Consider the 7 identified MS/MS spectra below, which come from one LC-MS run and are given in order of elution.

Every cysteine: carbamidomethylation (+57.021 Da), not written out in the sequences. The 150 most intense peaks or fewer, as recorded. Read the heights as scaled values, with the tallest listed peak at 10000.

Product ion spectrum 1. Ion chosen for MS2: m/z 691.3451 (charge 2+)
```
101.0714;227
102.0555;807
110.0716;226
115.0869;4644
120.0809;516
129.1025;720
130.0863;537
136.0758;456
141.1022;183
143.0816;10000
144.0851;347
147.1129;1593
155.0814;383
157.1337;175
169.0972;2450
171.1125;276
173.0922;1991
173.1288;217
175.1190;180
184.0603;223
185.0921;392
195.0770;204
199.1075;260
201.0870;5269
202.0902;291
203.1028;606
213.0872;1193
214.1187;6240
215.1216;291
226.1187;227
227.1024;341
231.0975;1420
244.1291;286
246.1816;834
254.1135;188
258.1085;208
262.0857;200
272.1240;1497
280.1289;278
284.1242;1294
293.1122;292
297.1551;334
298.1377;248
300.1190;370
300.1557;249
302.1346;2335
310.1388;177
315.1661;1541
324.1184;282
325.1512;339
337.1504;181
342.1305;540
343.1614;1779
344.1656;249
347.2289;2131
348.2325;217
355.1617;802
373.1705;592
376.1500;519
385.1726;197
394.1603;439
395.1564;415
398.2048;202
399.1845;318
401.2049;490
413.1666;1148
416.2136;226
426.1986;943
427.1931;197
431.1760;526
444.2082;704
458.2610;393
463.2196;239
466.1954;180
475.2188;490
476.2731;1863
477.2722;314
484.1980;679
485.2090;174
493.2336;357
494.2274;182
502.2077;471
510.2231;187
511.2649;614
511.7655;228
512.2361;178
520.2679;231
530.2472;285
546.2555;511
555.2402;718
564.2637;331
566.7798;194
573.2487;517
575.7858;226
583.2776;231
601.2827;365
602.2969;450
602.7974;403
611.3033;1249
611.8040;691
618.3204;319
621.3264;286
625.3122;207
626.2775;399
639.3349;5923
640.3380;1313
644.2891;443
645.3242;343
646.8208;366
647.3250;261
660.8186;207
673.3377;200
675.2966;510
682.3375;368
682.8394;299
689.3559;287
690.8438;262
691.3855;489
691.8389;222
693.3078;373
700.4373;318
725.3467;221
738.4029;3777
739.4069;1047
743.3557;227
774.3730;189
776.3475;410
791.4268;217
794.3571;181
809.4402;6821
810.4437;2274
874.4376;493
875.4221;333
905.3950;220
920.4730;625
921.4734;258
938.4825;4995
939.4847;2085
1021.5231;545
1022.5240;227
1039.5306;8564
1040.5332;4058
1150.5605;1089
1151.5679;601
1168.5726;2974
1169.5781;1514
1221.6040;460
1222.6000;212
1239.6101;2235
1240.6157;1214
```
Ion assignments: {"102.0555": "Imm-E", "115.0869": "a2", "129.1025": "y1-H2O", "130.0863": "y1-NH3", "136.0758": "Imm-Y", "143.0816": "b2", "144.0851": "b2 13C", "147.1129": "y1", "171.1125": "int AV", "173.0922": "int AE-CO", "201.0870": "int AE", "202.0902": "int AE 13C", "203.1028": "int ET-CO", "213.0872": "int ET-H2O", "214.1187": "b3", "215.1216": "b3 13C", "231.0975": "int ET", "246.1816": "y2", "254.1135": "int AAE-H2O", "272.1240": "int AAE", "284.1242": "int AET-H2O", "293.1122": "int YE", "300.1557": "int EAV", "302.1346": "int AET", "315.1661": "a4", "325.1512": "b4-H2O", "343.1614": "b4", "344.1656": "b4 13C", "347.2289": "y3", "348.2325": "y3 13C", "373.1705": "int AAET", "376.1500": "int YET-H2O", "394.1603": "int YET", "401.2049": "int TEAV", "416.2136": "a5", "426.1986": "b5-H2O", "431.1760": "int AETE", "444.2082": "b5", "458.2610": "y4-H2O", "463.2196": "int EAVY", "476.2731": "y4", "477.2722": "y4 13C", "511.2649": "y9-H2O++", "511.7655": "y9-H2O++ 13C", "520.2679": "y9++", "555.2402": "b6-H2O", "573.2487": "b6", "575.7858": "y10-H2O++", "611.3033": "y11-H2O++", "611.8040": "y11-H2O++ 13C", "621.3264": "y5-H2O", "626.2775": "b7-H2O", "639.3349": "y5", "640.3380": "y5 13C", "644.2891": "b7", "646.8208": "y12-H2O++", "647.3250": "y12-H2O++ 13C", "682.3375": "precursor-H2O++", "682.8394": "precursor-H2O++ 13C", "725.3467": "b8-H2O", "738.4029": "y6", "739.4069": "y6 13C", "743.3557": "b8", "791.4268": "y7-H2O", "809.4402": "y7", "810.4437": "y7 13C", "920.4730": "y8-H2O", "921.4734": "y8-H2O 13C", "938.4825": "y8", "939.4847": "y8 13C", "1021.5231": "y9-H2O", "1022.5240": "y9-H2O 13C", "1039.5306": "y9", "1040.5332": "y9 13C", "1150.5605": "y10-H2O", "1151.5679": "y10-H2O 13C", "1168.5726": "y10", "1169.5781": "y10 13C", "1221.6040": "y11-H2O", "1222.6000": "y11-H2O 13C", "1239.6101": "y11", "1240.6157": "y11 13C"}
Rank 1: AAAETEAVYETVK, confident, 99%
Probable second peptide in the scan: VM[Oxidation]LHQPSGGFQGQASDIQR, 3+, precursor 691.34. Ions: y1 175.1190, y5 618.3204, b5 625.3122, y6 689.3559, y8 874.4376

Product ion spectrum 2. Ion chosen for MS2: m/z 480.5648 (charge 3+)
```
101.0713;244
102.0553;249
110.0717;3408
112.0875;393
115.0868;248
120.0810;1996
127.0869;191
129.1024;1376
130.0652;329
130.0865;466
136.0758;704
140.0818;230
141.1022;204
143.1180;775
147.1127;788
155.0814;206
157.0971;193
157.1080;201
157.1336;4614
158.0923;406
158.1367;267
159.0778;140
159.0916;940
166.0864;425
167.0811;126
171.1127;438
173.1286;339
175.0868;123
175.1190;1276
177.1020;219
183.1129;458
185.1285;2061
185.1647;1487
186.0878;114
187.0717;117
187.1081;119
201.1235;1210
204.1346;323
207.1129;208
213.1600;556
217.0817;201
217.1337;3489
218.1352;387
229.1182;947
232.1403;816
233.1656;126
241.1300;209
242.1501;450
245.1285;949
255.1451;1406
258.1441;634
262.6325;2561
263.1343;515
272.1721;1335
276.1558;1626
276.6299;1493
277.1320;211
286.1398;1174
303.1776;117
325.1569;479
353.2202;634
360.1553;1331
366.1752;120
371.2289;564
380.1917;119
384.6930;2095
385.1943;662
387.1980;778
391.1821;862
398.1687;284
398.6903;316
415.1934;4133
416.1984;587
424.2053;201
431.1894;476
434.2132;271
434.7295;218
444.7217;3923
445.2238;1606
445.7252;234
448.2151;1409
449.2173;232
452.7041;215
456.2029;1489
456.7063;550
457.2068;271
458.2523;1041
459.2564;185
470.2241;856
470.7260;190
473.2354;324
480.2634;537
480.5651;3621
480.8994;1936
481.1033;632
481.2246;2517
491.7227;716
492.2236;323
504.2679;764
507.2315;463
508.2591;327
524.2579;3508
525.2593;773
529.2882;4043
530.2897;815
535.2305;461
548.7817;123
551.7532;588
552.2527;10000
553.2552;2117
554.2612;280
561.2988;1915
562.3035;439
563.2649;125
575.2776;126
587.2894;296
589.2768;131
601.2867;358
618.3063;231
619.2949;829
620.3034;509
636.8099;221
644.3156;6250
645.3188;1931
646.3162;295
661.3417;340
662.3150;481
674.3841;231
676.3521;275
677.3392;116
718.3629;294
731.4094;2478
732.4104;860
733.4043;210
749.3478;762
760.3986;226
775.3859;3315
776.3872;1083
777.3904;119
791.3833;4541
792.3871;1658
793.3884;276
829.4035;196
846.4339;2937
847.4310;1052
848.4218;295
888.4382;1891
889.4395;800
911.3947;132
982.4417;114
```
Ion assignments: {"102.0553": "Imm-E", "110.0717": "Imm-H", "112.0875": "Imm-R-NH3", "120.0810": "Imm-F", "157.1080": "y1-H2O", "158.0923": "y1-NH3", "159.0778": "int DA-CO", "159.0916": "Imm-W", "175.1190": "y1", "187.0717": "int DA", "217.1337": "int PF-CO", "218.1352": "int PF-CO 13C", "245.1285": "int PF", "255.1451": "y2-NH3", "272.1721": "y2", "276.6299": "b4++", "277.1320": "b4++ 13C", "325.1569": "b5++", "360.1553": "int PFD", "387.1980": "a3", "398.1687": "b3-NH3", "398.6903": "b6++", "415.1934": "b3", "416.1984": "b3 13C", "431.1894": "int PFDA", "444.7217": "y7++", "445.2238": "y7++ 13C", "445.7252": "y7++ 13C2", "456.2029": "b7++", "456.7063": "b7++ 13C", "457.2068": "b7++ 13C2", "458.2523": "y3", "459.2564": "y3 13C", "480.5651": "precursor+++", "480.8994": "precursor+++ 13C", "491.7227": "b8++", "492.2236": "b8++ 13C", "524.2579": "a4", "525.2593": "a4 13C", "529.2882": "y4", "530.2897": "y4 13C", "535.2305": "b4-NH3", "552.2527": "b4", "553.2552": "b4 13C", "554.2612": "b4 13C2", "644.3156": "y5", "645.3188": "y5 13C", "646.3162": "y5 13C2", "791.3833": "y6", "792.3871": "y6 13C", "793.3884": "y6 13C2", "888.4382": "y7", "889.4395": "y7 13C", "911.3947": "b7", "982.4417": "b8"}
Rank 1: REEHPFDAWPR, confident, 99%

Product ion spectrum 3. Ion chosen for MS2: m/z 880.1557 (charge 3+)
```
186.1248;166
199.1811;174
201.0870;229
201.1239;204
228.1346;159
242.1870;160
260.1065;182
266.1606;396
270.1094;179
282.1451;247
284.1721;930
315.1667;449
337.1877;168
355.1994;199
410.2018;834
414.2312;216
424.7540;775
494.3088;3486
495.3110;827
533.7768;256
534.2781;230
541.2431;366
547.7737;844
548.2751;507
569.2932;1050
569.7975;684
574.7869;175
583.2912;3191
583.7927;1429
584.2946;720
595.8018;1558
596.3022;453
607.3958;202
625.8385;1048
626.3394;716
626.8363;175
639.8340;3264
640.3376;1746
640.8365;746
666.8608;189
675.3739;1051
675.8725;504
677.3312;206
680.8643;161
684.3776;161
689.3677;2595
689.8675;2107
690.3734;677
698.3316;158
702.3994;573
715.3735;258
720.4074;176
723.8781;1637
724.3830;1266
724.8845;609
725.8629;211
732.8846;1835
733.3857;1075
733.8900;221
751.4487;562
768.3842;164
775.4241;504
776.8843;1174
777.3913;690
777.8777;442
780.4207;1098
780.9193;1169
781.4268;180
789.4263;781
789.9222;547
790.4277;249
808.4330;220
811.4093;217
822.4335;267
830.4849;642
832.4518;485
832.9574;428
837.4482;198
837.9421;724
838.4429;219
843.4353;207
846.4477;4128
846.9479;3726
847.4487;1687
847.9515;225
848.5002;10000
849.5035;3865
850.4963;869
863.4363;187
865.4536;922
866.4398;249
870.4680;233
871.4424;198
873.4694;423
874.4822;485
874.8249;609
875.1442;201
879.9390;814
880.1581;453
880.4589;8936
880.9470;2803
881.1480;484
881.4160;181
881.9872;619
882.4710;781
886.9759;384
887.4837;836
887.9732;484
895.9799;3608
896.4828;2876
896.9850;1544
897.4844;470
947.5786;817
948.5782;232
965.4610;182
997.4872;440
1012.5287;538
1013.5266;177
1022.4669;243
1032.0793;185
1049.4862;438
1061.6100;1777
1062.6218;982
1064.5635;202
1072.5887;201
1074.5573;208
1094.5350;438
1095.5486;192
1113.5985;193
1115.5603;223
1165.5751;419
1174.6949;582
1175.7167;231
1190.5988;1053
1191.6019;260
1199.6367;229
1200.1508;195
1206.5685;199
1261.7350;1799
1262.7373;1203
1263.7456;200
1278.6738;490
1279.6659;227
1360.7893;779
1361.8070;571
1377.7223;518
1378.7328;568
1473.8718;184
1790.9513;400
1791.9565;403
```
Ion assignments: {"201.1239": "int SL", "228.1346": "int LN", "242.1870": "b2", "266.1606": "y2-H2O", "284.1721": "y2", "315.1667": "int SLN", "355.1994": "int PGSI", "424.7540": "y8++", "494.3088": "y4", "495.3110": "y4 13C", "547.7737": "b10++", "548.2751": "b10++ 13C", "583.2912": "b11++", "583.7927": "b11++ 13C", "584.2946": "b11++ 13C2", "607.3958": "y5", "639.8340": "b12++", "640.3376": "b12++ 13C", "640.8365": "b12++ 13C2", "689.3677": "b13++", "689.8675": "b13++ 13C", "690.3734": "b13++ 13C2", "723.8781": "b14-H2O++", "724.3830": "b14-H2O++ 13C", "724.8845": "b14-H2O++ 13C2", "732.8846": "b14++", "733.3857": "b14++ 13C", "733.8900": "b14++ 13C2", "751.4487": "y7", "780.4207": "b15-H2O++", "780.9193": "b15-NH3++", "781.4268": "b15-NH3++ 13C", "789.4263": "b15++", "789.9222": "b15++ 13C", "790.4277": "b15++ 13C2", "830.4849": "y8-H2O", "837.4482": "b16-H2O++", "837.9421": "b16-NH3++", "838.4429": "b16-NH3++ 13C", "843.4353": "b7", "846.4477": "b16++", "846.9479": "b16++ 13C", "847.4487": "b16++ 13C2", "847.9515": "b16++ 13C3", "848.5002": "y8", "849.5035": "y8 13C", "874.4822": "precursor-NH3+++", "880.1581": "precursor+++", "886.9759": "b17-H2O++", "895.9799": "b17++", "896.4828": "b17++ 13C", "896.9850": "b17++ 13C2", "897.4844": "b17++ 13C3", "1061.6100": "y10", "1062.6218": "y10 13C", "1064.5635": "b21-NH3++", "1094.5350": "b10", "1165.5751": "b11", "1174.6949": "y11", "1261.7350": "y12", "1262.7373": "y12 13C", "1263.7456": "y12 13C2", "1360.7893": "y13", "1377.7223": "b13", "1378.7328": "b13 13C", "1473.8718": "y14", "1790.9513": "b17", "1791.9565": "b17 13C"}
Rank 1: KLTAYHEGGHALVSLNVPGSIPIHK, confident, 99%

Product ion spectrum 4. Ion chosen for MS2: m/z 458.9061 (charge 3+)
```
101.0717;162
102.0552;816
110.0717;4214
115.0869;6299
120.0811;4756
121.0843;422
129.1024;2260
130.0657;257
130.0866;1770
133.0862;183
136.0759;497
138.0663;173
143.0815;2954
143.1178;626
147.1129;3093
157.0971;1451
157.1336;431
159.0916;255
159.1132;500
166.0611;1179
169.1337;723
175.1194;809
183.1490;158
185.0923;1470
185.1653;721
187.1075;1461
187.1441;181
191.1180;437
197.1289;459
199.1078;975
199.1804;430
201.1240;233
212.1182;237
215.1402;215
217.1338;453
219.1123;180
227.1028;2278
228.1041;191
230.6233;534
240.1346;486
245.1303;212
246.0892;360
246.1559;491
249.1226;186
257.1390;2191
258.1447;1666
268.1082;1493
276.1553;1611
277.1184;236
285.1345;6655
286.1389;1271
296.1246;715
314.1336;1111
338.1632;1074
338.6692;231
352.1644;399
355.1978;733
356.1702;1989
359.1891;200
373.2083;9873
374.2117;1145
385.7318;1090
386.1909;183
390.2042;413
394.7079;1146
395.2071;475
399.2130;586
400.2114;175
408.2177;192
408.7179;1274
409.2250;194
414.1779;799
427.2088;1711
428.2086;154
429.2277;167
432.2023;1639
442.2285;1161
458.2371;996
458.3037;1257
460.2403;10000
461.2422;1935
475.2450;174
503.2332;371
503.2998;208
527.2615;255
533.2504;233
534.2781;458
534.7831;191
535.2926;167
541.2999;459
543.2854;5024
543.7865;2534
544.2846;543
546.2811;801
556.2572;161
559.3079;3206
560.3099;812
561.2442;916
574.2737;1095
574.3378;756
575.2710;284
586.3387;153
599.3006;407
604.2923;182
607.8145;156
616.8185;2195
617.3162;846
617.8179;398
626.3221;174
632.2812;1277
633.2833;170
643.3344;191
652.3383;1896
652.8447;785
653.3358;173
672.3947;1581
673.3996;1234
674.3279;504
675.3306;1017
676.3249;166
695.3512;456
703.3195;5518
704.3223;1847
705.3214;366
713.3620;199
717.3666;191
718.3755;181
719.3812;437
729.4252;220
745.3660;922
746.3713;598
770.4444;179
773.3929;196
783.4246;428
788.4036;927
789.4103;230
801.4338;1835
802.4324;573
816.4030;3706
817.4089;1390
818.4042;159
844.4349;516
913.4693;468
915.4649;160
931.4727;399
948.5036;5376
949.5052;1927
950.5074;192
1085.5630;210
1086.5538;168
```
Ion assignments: {"102.0552": "Imm-E", "110.0717": "Imm-H", "115.0869": "a2", "120.0811": "Imm-F", "121.0843": "Imm-F 13C", "129.1024": "y1-H2O", "130.0657": "y2-NH3++", "130.0866": "y1-NH3", "143.0815": "b2", "147.1129": "y1", "157.0971": "int SP-CO", "185.0923": "int SP", "187.1075": "y3++", "191.1180": "int AF-CO", "199.1078": "int PE-CO", "219.1123": "int AF", "227.1028": "int PE", "228.1041": "int PE 13C", "230.6233": "y4++", "249.1226": "int FE-CO", "257.1390": "int FH-CO", "258.1447": "y2-H2O", "276.1553": "y2", "277.1184": "int FE", "285.1345": "int FH", "286.1389": "int FH 13C", "296.1246": "int SPE-H2O", "314.1336": "int SPE", "352.1644": "b6++", "355.1978": "y3-H2O", "356.1702": "int AFH", "373.2083": "y3", "374.2117": "y3 13C", "390.2042": "int FEL", "399.2130": "a4", "414.1779": "int HFE", "427.2088": "b4", "428.2086": "b4 13C", "432.2023": "int FHF", "442.2285": "y4-H2O", "527.2615": "int HFEL", "534.2781": "y9-H2O++", "534.7831": "y9-H2O++ 13C", "541.2999": "y5-H2O", "543.2854": "y9++", "543.7865": "y9++ 13C", "544.2846": "y9++ 13C2", "546.2811": "a5", "559.3079": "y5", "560.3099": "y5 13C", "561.2442": "int FHFE", "574.2737": "b5", "607.8145": "y10-H2O++", "616.8185": "y10++", "617.3162": "y10++ 13C", "617.8179": "y10++ 13C2", "643.3344": "y11-H2O++", "652.3383": "y11++", "652.8447": "y11++ 13C", "672.3947": "y6", "673.3996": "y6 13C", "703.3195": "b6", "704.3223": "b6 13C", "705.3214": "b6 13C2", "783.4246": "y7-H2O", "788.4036": "a7", "789.4103": "a7 13C", "801.4338": "y7", "802.4324": "y7 13C", "816.4030": "b7", "817.4089": "b7 13C", "915.4649": "b8", "931.4727": "y8-NH3", "948.5036": "y8", "949.5052": "y8 13C", "950.5074": "y8 13C2", "1085.5630": "y9"}
Rank 1: AAFHFELVSPEK, confident, 99%

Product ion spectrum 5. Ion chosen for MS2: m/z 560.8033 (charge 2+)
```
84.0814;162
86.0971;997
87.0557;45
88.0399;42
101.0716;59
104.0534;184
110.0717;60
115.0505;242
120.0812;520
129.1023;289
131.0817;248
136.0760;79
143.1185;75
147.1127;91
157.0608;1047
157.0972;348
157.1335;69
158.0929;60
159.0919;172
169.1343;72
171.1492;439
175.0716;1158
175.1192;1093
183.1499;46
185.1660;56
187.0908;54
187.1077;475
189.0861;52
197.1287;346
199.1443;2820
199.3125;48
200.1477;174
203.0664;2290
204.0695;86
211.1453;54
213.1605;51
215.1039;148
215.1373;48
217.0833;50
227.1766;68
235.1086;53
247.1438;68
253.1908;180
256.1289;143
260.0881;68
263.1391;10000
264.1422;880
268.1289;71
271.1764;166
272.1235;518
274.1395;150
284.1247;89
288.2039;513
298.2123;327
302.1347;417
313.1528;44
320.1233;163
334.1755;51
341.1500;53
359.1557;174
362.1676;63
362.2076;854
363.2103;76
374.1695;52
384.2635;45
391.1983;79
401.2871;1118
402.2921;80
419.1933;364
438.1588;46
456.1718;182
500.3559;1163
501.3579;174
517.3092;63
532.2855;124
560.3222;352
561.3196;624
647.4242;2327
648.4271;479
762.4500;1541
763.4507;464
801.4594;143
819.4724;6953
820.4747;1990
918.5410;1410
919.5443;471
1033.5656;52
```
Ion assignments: {"86.0971": "Imm-L/I", "88.0399": "Imm-D", "120.0812": "Imm-F", "129.1023": "int VG-CO", "157.0972": "int VG", "158.0929": "y1-NH3", "175.0716": "a2", "175.1192": "y1", "185.1660": "int VI-CO", "187.1077": "int DV-CO", "203.0664": "b2", "204.0695": "b2 13C", "213.1605": "int VI", "215.1039": "int DV", "227.1766": "int IL", "247.1438": "int FV", "271.1764": "y2-NH3", "272.1235": "int DVG", "274.1395": "a3", "284.1247": "b3-H2O", "288.2039": "y2", "302.1347": "b3", "320.1233": "int GDF", "359.1557": "b4", "384.2635": "y3-NH3", "401.2871": "y3", "402.2921": "y3 13C", "419.1933": "int VGDF", "456.1718": "b5-H2O", "500.3559": "y4", "501.3579": "y4 13C", "647.4242": "y5", "648.4271": "y5 13C", "762.4500": "y6", "763.4507": "y6 13C", "801.4594": "y7-H2O", "819.4724": "y7", "820.4747": "y7 13C", "918.5410": "y8", "919.5443": "y8 13C", "1033.5656": "y9"}
Rank 1: SDVGDFVILR, confident, 99%

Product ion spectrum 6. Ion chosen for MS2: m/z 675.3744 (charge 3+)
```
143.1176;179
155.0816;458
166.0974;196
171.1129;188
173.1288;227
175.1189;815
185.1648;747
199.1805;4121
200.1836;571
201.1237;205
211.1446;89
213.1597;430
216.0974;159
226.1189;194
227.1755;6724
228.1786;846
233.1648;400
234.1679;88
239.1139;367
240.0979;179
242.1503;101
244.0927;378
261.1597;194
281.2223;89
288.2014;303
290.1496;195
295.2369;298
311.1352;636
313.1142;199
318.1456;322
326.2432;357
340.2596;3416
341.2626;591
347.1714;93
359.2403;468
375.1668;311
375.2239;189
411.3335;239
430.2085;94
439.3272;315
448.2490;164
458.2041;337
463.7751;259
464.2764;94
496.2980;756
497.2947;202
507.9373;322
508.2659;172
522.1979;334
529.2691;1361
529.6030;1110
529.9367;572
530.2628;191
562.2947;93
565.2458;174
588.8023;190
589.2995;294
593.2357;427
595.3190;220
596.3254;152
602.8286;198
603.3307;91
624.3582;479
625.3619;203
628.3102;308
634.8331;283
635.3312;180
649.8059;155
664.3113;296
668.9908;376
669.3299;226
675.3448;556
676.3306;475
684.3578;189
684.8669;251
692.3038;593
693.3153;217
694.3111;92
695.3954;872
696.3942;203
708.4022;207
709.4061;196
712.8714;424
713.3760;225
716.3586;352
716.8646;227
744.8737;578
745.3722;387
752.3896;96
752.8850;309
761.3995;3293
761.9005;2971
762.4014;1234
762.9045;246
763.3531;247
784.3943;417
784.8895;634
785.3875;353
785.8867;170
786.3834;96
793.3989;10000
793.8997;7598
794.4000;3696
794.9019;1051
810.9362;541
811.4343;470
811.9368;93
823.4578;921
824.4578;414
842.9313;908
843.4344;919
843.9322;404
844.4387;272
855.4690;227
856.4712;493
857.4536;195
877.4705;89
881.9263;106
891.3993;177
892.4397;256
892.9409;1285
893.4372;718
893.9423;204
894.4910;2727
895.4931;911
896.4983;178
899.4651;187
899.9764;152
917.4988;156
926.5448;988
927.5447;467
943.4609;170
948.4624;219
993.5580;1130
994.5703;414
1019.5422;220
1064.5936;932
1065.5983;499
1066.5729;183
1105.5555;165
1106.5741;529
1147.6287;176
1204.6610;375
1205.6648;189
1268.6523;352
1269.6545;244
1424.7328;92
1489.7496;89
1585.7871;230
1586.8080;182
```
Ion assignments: {"143.1176": "int AV-CO", "155.0816": "int PG", "171.1129": "int AV", "175.1189": "y1", "185.1648": "int IV-CO", "199.1805": "a2", "200.1836": "a2 13C", "213.1597": "int IV", "227.1755": "b2", "228.1786": "b2 13C", "242.1503": "int AVA", "288.2014": "y2", "318.1456": "int PGY", "326.2432": "int IIV", "340.2596": "b3", "341.2626": "b3 13C", "359.2403": "y3", "375.1668": "int PGYG", "411.3335": "a4", "439.3272": "b4", "496.2980": "y4", "522.1979": "int PGYGM[Oxidation]", "562.2947": "y16+++", "593.2357": "int PGYGM[Oxidation]A", "602.8286": "y12-CH4SO++", "603.3307": "y12-CH4SO++ 13C", "624.3582": "y5", "625.3619": "y5 13C", "634.8331": "y12++", "635.3312": "y12++ 13C", "684.3578": "y13-CH4SO++", "695.3954": "y6", "696.3942": "y6 13C", "712.8714": "y14-CH4SO++", "713.3760": "y14-CH4SO++ 13C", "716.3586": "y13++", "716.8646": "y13++ 13C", "744.8737": "y14++", "745.3722": "y14++ 13C", "761.3995": "y15-CH4SO++", "761.9005": "y15-CH4SO++ 13C", "762.4014": "y15-CH4SO++ 13C2", "762.9045": "y15-CH4SO++ 13C3", "784.8895": "y15-NH3++", "785.3875": "y15-NH3++ 13C", "785.8867": "y15-NH3++ 13C2", "786.3834": "y15-NH3++ 13C3", "793.3989": "y15++", "793.8997": "y15++ 13C", "794.4000": "y15++ 13C2", "794.9019": "y15++ 13C3", "810.9362": "y16-CH4SO++", "811.4343": "y16-CH4SO++ 13C", "811.9368": "y16-CH4SO++ 13C2", "823.4578": "y7", "824.4578": "y7 13C", "842.9313": "y16++", "843.4344": "y16++ 13C", "843.9322": "y16++ 13C2", "844.4387": "y16++ 13C3", "877.4705": "y8-NH3", "894.4910": "y8", "895.4931": "y8 13C", "896.4983": "y8 13C2", "993.5580": "y9", "994.5703": "y9 13C", "1064.5936": "y10", "1065.5983": "y10 13C", "1147.6287": "y11-CH4SO", "1204.6610": "y12-CH4SO", "1205.6648": "y12-CH4SO 13C", "1268.6523": "y12", "1269.6545": "y12 13C", "1424.7328": "y14-CH4SO", "1585.7871": "y15"}
Rank 1: IIIVPGYGM[Oxidation]AVAQAQHALR, confident, 99%

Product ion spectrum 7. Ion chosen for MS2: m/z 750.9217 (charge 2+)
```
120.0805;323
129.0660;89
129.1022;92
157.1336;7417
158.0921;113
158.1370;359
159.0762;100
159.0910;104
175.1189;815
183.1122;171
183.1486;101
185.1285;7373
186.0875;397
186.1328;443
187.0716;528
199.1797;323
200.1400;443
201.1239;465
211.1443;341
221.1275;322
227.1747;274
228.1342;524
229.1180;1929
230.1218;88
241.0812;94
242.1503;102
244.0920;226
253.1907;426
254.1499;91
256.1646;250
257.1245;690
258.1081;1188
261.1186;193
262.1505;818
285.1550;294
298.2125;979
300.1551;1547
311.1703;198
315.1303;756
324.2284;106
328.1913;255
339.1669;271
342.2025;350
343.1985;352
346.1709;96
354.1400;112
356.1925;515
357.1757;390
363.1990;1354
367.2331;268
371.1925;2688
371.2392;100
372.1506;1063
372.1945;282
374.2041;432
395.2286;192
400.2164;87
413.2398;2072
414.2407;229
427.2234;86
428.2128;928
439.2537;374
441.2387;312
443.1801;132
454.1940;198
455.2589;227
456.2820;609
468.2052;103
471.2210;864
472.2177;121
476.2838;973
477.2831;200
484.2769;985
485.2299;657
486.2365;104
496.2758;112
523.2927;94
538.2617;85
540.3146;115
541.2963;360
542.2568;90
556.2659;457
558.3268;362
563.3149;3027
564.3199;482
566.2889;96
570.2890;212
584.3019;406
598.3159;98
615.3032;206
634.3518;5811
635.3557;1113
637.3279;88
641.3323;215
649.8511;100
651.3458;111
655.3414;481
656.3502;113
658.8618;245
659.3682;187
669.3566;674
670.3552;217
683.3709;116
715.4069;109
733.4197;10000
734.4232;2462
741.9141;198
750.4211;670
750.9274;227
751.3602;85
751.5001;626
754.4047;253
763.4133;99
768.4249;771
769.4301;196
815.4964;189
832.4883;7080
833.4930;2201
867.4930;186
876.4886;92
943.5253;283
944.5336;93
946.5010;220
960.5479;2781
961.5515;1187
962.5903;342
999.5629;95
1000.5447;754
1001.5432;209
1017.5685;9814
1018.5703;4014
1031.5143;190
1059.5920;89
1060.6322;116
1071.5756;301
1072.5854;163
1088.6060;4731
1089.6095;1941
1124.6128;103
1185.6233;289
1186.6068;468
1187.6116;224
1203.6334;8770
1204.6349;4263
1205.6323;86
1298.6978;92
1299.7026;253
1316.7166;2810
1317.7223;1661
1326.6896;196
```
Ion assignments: {"129.0660": "int AG", "157.1336": "a2", "158.0921": "y1-NH3", "158.1370": "a2 13C", "159.0762": "int AS", "175.1189": "y1", "183.1122": "int SL-H2O", "185.1285": "b2", "186.0875": "int GQ", "186.1328": "b2 13C", "187.0716": "int DA", "199.1797": "int II-CO", "200.1400": "int QV-CO", "201.1239": "int SL", "227.1747": "int II", "228.1342": "int QV", "229.1180": "int ID", "230.1218": "int ID 13C", "244.0920": "int DAG", "257.1245": "int AGQ", "262.1505": "y2", "285.1550": "int GQV", "298.2125": "b3", "300.1551": "int IDA", "342.2025": "int IID", "346.1709": "y3-NH3", "356.1925": "int AGQV", "357.1757": "int IDAG", "363.1990": "y3", "372.1506": "int DAGQ", "395.2286": "b4-H2O", "413.2398": "b4", "414.2407": "b4 13C", "456.2820": "a5", "476.2838": "y4", "477.2831": "y4 13C", "484.2769": "b5", "523.2927": "b6-H2O", "541.2963": "b6", "563.3149": "y5", "564.3199": "y5 13C", "634.3518": "y6", "635.3557": "y6 13C", "649.8511": "y13-H2O++", "651.3458": "b7-H2O", "658.8618": "y13++", "659.3682": "y13++ 13C", "669.3566": "b7", "670.3552": "b7 13C", "715.4069": "y14++", "733.4197": "y7", "734.4232": "y7 13C", "741.9141": "precursor-H2O++", "750.9274": "precursor++", "768.4249": "b8", "769.4301": "b8 13C", "832.4883": "y8", "833.4930": "y8 13C", "867.4930": "b9", "943.5253": "y9-NH3", "944.5336": "y9-NH3 13C", "960.5479": "y9", "961.5515": "y9 13C", "999.5629": "y10-H2O", "1000.5447": "y10-NH3", "1001.5432": "y10-NH3 13C", "1017.5685": "y10", "1018.5703": "y10 13C", "1071.5756": "y11-NH3", "1072.5854": "y11-NH3 13C", "1088.6060": "y11", "1089.6095": "y11 13C", "1185.6233": "y12-H2O", "1186.6068": "y12-NH3", "1187.6116": "y12-NH3 13C", "1203.6334": "y12", "1204.6349": "y12 13C", "1205.6323": "y12 13C2", "1298.6978": "y13-H2O", "1316.7166": "y13", "1317.7223": "y13 13C"}
Rank 1: AIIDAGQVVASLTSR, confident, 99%

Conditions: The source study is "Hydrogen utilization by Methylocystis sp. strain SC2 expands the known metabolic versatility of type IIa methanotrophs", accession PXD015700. Sample: Methylocystis hydrogenophila. Cell pellets lysed by sonication in 2% sodium deoxycholate with TCEP at 95 °C, alkylated with iodoacetamide, digested with LysC and trypsin, SDC removed with TFA, C18 desalted; label-free LC-MS/MS on Q Exactive. The sample: strain: SC2; material: cells. Proteolysis: trypsin. These spectra were measured on Q Exactive.